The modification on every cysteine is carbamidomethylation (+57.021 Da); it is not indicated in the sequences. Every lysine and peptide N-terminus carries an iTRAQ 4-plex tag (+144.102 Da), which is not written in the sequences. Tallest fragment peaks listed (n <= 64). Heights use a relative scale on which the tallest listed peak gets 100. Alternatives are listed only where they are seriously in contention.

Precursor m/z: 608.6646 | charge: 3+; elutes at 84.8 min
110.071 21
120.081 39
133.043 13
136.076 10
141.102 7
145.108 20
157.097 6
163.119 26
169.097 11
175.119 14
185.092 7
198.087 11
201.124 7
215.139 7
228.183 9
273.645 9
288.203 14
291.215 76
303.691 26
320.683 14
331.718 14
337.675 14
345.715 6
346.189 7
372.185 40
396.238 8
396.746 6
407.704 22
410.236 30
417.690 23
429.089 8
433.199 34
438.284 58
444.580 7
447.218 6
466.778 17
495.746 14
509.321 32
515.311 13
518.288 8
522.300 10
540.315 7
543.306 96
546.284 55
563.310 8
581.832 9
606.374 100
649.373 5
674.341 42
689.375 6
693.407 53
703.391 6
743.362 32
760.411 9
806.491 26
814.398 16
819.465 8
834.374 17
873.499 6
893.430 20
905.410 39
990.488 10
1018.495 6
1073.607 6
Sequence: GCALQCAILSPAFK
How sure: near certain
Mods: only the fixed ones | Chemical formula: C75[13C]6H134N20[15N]2O21S2 | Order not fixed by the main ion series: G1-A3
What each peak is: [(291.215, "y1"), (438.284, "y2"), (509.321, "y3"), (606.374, "y4"), (303.691, "y4^2"), (693.407, "y5"), (806.491, "y6"), (433.199, "b3"), (546.284, "b4"), (674.341, "b5"), (834.374, "b6"), (905.410, "b7"), (1018.495, "b8"), (518.288, "a4"), (990.488, "a8"), (141.102, "int. PA-CO"), (157.097, "int. SP-CO"), (169.097, "int. PA"), (185.092, "int. SP"), (201.124, "int. LS"), (120.081, "imm(F)"), (133.043, "imm(C(cam))"), (145.108, "tag ion")]

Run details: Taxonomy: Homo sapiens. Sample details: strain: HCT116; material: cells; health: colorectal cancer; itraq mix: metastatic clone (116, 117) vs non-metastatic parent clone (114, 115). The digest was prepared with trypsin. The data come from LTQ Orbitrap Velos.